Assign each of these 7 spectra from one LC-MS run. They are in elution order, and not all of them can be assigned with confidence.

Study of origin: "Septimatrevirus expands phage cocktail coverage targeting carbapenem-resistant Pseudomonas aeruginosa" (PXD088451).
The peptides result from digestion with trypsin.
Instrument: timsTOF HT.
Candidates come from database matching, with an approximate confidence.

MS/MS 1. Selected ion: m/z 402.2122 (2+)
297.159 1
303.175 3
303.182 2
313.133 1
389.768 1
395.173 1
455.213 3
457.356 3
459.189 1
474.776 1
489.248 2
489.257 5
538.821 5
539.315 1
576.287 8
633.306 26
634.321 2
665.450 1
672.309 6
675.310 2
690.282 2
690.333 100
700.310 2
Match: LGGSWQR (95%)
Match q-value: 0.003
Observed mass: 802.410 Da
Annotation: 303.175 -> y2; 489.257 -> y3; 576.287 -> y4; 633.306 -> y5; 690.333 -> y6; 672.309 -> y6-H2O; 297.159 -> b4-H2O

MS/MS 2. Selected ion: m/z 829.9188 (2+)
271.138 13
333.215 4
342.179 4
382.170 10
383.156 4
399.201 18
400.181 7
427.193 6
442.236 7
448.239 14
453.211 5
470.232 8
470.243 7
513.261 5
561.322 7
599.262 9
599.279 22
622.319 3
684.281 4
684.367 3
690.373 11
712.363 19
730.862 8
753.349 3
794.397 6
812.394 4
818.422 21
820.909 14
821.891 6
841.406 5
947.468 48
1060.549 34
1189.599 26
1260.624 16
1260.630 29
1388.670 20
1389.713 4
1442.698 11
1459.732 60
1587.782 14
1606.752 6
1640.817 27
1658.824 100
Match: not identified
Observed mass: 1657.823 Da

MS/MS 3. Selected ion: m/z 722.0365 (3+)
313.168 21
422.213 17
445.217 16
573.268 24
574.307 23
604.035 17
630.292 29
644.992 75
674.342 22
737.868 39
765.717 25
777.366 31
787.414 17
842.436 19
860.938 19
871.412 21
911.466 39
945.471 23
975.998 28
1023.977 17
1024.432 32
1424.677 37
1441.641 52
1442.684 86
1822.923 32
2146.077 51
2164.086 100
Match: none found
Observed mass: 2163.088 Da

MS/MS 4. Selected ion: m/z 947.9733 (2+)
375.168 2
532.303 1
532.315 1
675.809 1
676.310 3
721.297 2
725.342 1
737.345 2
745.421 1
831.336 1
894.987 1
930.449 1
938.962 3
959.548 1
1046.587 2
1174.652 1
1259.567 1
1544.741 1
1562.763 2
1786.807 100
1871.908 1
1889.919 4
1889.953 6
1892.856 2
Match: none found
Observed mass: 1893.932 Da

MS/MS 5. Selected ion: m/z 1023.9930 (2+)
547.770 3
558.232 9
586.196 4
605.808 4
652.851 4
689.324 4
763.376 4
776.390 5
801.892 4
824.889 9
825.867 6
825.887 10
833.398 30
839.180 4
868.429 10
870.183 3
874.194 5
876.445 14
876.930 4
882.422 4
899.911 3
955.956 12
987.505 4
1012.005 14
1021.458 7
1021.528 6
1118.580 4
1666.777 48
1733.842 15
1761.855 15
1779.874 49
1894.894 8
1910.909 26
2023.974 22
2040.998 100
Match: unknown
Observed mass: 2045.971 Da

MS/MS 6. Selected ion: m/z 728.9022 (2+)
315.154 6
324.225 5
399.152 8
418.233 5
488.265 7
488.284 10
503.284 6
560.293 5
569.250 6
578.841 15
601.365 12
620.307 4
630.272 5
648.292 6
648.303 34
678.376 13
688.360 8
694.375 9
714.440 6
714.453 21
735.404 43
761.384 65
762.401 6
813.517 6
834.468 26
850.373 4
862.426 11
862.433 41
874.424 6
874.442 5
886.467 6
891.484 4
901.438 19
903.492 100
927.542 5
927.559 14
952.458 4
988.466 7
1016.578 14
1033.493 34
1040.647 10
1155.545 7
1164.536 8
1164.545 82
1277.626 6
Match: ESAELNVLLAELR (90%)
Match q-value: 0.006
Observed mass: 1455.790 Da
Annotation: 488.284 -> y4; 601.365 -> y5; 714.453 -> y6; 813.517 -> y7; 927.559 -> y8; 1040.647 -> y9; 399.152 -> b4-H2O

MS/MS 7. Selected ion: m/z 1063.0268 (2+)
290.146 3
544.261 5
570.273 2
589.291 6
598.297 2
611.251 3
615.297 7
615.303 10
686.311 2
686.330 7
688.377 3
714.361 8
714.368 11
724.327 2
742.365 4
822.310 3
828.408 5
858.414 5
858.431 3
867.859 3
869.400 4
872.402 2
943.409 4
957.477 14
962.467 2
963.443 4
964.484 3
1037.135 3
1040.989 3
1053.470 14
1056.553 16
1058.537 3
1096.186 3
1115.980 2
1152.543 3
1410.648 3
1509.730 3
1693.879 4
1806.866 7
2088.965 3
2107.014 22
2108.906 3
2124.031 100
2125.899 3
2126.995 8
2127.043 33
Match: no reliable match
Observed mass: 2124.039 Da
A peptide near this m/z would explain some peaks: SDVELAVNM[Oxidation]FNSLVEAVDR (2+, m/z 1062.52): 290.146 -> y2; 544.261 -> b5; 589.291 -> y5; 615.297 -> b6; 714.368 -> b7; 828.408 -> b8; 1509.730 -> y13